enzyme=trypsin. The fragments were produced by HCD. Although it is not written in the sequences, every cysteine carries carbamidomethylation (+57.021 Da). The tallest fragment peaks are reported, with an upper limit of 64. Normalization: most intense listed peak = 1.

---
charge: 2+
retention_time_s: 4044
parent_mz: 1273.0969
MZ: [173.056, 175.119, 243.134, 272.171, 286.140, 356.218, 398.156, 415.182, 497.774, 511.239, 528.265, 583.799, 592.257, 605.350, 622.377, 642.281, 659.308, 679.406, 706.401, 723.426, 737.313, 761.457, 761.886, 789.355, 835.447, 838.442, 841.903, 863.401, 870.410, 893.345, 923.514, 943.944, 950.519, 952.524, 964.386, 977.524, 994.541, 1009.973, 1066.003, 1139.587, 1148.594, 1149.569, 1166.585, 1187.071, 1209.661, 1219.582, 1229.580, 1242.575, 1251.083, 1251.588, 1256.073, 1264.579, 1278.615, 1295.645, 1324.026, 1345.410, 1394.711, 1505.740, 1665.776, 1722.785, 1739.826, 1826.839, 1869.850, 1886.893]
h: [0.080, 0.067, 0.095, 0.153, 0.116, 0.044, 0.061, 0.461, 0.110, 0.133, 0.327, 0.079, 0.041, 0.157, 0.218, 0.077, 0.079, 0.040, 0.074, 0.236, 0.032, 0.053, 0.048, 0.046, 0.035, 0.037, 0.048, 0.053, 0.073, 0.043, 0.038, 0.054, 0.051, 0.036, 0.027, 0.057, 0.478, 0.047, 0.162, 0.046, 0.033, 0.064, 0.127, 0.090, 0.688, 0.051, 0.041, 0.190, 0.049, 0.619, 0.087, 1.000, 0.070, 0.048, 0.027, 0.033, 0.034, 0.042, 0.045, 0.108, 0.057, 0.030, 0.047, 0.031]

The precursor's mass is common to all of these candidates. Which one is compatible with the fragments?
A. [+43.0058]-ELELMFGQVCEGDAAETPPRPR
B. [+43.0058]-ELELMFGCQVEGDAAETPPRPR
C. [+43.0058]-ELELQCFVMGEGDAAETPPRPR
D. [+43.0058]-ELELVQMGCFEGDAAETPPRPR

B, namely [+43.0058]-ELELMFGCQVEGDAAETPPRPR.

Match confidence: 99%
Assigned peaks: 173.06 = b1; 175.12 = y1; 243.13 = internal LE; 272.17 = y2; 286.14 = b2; 356.22 = internal LEL; 415.18 = b3; 528.27 = b4; 583.80 = y11++; 605.35 = y5-NH3; 622.38 = y5; 659.31 = b5; 706.40 = y6-NH3; 723.43 = y6; 761.89 = y14++; 835.45 = y7-NH3; 841.90 = y15++; 863.40 = b7; 870.41 = y16++; 923.51 = y8; 943.94 = y17++; 977.52 = y9-NH3; 994.54 = y9; 1066.00 = y19++; 1148.59 = y11-H2O; 1149.57 = y11-NH3; 1166.59 = y11; 1187.07 = y21++; 1264.58 = precursor-NH3++; 1278.62 = y12-NH3; 1295.65 = y12; 1394.71 = y13; 1505.74 = y14-NH3; 1665.78 = y15-NH3; 1722.79 = y16-NH3; 1739.83 = y16; 1869.85 = y17-NH3; 1886.89 = y17